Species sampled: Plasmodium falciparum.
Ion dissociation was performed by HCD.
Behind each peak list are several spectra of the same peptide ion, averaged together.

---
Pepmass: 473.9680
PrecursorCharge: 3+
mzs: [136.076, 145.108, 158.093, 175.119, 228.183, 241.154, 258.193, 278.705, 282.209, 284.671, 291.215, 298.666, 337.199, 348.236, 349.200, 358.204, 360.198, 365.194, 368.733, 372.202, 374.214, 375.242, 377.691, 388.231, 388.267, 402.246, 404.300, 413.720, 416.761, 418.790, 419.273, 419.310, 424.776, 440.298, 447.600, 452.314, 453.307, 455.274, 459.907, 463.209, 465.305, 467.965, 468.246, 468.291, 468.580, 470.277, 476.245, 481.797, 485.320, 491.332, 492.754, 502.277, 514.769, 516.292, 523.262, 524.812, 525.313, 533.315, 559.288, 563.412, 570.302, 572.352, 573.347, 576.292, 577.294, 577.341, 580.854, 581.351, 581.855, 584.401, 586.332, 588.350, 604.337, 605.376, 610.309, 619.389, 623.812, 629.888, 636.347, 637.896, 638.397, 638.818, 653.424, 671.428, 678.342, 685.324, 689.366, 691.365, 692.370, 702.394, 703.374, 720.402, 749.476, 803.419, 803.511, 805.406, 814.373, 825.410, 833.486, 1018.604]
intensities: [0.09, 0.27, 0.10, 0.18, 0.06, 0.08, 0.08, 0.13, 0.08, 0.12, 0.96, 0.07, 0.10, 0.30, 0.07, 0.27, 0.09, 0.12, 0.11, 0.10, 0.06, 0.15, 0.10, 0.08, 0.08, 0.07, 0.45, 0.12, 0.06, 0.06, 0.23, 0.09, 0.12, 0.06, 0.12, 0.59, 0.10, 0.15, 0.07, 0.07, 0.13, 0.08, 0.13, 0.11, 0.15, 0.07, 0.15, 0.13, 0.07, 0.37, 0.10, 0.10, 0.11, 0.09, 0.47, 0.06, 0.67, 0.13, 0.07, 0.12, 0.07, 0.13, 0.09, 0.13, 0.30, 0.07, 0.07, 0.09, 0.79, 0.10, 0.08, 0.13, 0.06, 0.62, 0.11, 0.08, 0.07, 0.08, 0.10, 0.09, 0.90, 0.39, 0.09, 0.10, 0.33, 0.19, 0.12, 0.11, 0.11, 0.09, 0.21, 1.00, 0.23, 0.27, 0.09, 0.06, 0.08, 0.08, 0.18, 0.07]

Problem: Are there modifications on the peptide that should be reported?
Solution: Yes. Modification(s): an iTRAQ 4-plex tag on the N-terminus, an iTRAQ 4-plex tag on K8 and an iTRAQ 4-plex tag on K9.

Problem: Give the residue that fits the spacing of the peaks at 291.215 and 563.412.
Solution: Peak-to-peak difference 272.197; matches lysine (K) with an iTRAQ 4-plex tag, residue mass 272.197.

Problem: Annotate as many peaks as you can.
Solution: cleaved tag at 145.11 | b1 at 258.19 | y2^2 at 282.21 | y1 at 291.22 | y4^2 at 375.24 | y5^2 at 424.78 | b3-H2O at 440.30 | precursor-H2O^3 at 467.97 | precursor-NH3^3 at 468.29 | y6^2 at 481.80 | y7^2 at 525.31 | y2 at 563.41 | b4 at 572.35 | y8-NH3^2 at 573.35 | y8^2 at 581.86 | y4 at 749.48

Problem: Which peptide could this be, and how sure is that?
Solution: [iTRAQ4plex]-IISNVGEK[iTRAQ4plex]K[iTRAQ4plex]
Chance of being right: 99%

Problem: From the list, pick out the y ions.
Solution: y1, y2, y4, y5, y6, y7 and y8.

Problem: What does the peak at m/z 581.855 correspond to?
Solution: The identity of the m/z 581.855 peak is y8^2: the last 8 residues (ISNVGEKK), charge 2+.